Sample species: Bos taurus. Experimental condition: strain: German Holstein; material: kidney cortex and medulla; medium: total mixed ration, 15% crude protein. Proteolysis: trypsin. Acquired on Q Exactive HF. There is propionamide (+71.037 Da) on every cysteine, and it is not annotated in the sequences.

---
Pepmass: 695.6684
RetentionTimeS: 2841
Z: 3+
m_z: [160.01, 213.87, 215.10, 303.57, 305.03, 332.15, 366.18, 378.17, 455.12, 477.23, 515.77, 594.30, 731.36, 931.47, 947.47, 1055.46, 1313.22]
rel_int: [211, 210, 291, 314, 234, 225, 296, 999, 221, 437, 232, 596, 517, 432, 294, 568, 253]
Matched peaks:
594.30 y(5)
731.36 y(6) +H
366.18 y(6)²⁺
931.47 y(8) +SL
515.77 y(9)²⁺ +V
1055.46 b(11)
947.47 y(19)-H2O²⁺
215.10 int DV
Shortlist: {"[+42.0106]-MERPAAAGGGDVSLHNFSAR": "60%"}
Precursor neutral mass: 2083.983 Da